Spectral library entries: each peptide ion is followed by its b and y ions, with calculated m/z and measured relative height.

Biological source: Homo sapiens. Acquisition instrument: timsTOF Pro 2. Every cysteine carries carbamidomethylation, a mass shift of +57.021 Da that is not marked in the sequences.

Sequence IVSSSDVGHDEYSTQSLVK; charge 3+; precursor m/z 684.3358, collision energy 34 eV
    Peak: 919.9238 / 100 y17^2+
    Peak: 969.4580 / 25 y18^2+
    Peak: 688.8019 / 21 b13^2+
    Peak: 832.8917 / 20 y15^2+
    Peak: 446.2973 / 20 y4
    Peak: 585.2878 / 18 y10^2+
    Peak: 731.8622 / 17 y13^2+
    Peak: 213.1598 / 16 b2
    Peak: 876.4078 / 16 y16^2+
    Peak: 675.4036 / 16 y6
    Peak: 563.7542 / 15 b11^2+
    Peak: 1363.6488 / 15 y12
    Peak: 246.1812 / 15 y2
    Peak: 359.2653 / 15 y3
    Peak: 574.3559 / 14 y5
    Peak: 387.2238 / 14 b4
    Peak: 762.4356 / 13 y7
    Peak: 653.8173 / 13 y11^2+
    Peak: 789.3757 / 12 y14^2+
    Peak: 1169.5685 / 11 y10
    Peak: 589.2828 / 11 b6
    Peak: 1054.5415 / 9 y9
    Peak: 925.4989 / 8 y8
    Peak: 300.1918 / 8 b3
    Peak: 1462.7173 / 8 y13
    Peak: 952.9473 / 7 b18^2+
    Peak: 682.3281 / 5 y12^2+
    Peak: 1306.6273 / 3 y11

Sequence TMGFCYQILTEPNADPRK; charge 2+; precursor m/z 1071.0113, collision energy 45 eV
    Peak: 400.2667 / 100 y3
    Peak: 926.4690 / 80 y8
    Peak: 888.3379 / 53 b7
    Peak: 1253.6848 / 50 y11
    Peak: 797.4265 / 50 y7
    Peak: 1001.4219 / 48 b8
    Peak: 760.2793 / 40 b6
    Peak: 1027.5167 / 34 y9
    Peak: 1114.5060 / 34 b9
    Peak: 597.2159 / 23 b5
    Peak: 1555.6920 / 6 b13

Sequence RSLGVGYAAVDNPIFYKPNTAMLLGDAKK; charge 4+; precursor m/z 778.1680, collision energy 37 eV
    Peak: 1153.6143 / 100 y21^2+
    Peak: 926.4912 / 99 b17^2+
    Peak: 629.8448 / 95 y12^2+
    Peak: 1189.1328 / 90 y22^2+
    Peak: 1089.5687 / 86 b11
    Peak: 1068.5615 / 79 y19^2+
    Peak: 1258.6824 / 77 y12
    Peak: 905.5002 / 76 y16^2+
    Peak: 513.3143 / 71 b5
    Peak: 875.4734 / 67 b9
    Peak: 733.3992 / 59 b7
    Peak: 848.9582 / 58 y15^2+
    Peak: 974.5418 / 40 b10
    Peak: 1203.6117 / 38 b12
    Peak: 875.5019 / 31 y8
    Peak: 804.4363 / 19 b8
    Peak: 570.3358 / 8 b6

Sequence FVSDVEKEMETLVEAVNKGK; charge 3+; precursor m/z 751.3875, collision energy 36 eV
    Peak: 1003.5092 / 100 y18^2+
    Peak: 745.4203 / 85 y7
    Peak: 616.3777 / 80 y6
    Peak: 818.8924 / 79 b14^2+
    Peak: 805.4091 / 74 b7
    Peak: 754.3711 / 68 b13^2+
    Peak: 704.8369 / 67 b12^2+
    Peak: 648.2949 / 65 b11^2+
    Peak: 545.3406 / 64 y5
    Peak: 529.8138 / 63 y10^2+
    Peak: 247.1441 / 58 b2
    Peak: 422.7480 / 57 y8^2+
    Peak: 479.2900 / 56 y9^2+
    Peak: 788.4242 / 53 y14^2+
    Peak: 844.4887 / 53 y8
    Peak: 446.2722 / 50 y4
    Peak: 902.4797 / 49 y16^2+
    Peak: 1058.6205 / 49 y10
    Peak: 548.2715 / 48 b5
    Peak: 852.9455 / 44 y15^2+
    Peak: 957.5728 / 41 y9
    Peak: 934.4517 / 39 b8
    Peak: 1053.0433 / 36 y19^2+
    Peak: 1053.5248 / 32 b19^2+
    Peak: 1194.5347 / 30 b10
    Peak: 449.2031 / 18 b4
    Peak: 1065.4921 / 18 b9
    Peak: 1295.5824 / 13 b11

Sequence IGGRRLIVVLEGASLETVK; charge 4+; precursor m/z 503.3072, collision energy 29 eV
    Peak: 482.8244 / 100 b9^2+
    Peak: 539.3664 / 93 b10^2+
    Peak: 476.2715 / 68 y4
    Peak: 433.2902 / 67 b8^2+
    Peak: 676.3876 / 63 y6
    Peak: 667.9170 / 57 b13^2+
    Peak: 603.8877 / 55 b11^2+
    Peak: 589.3555 / 51 y5
    Peak: 747.4247 / 45 y7
    Peak: 865.5731 / 39 b8
    Peak: 933.4888 / 38 y9
    Peak: 632.3984 / 34 b12^2+
    Peak: 711.4330 / 31 b14^2+
    Peak: 804.4462 / 31 y8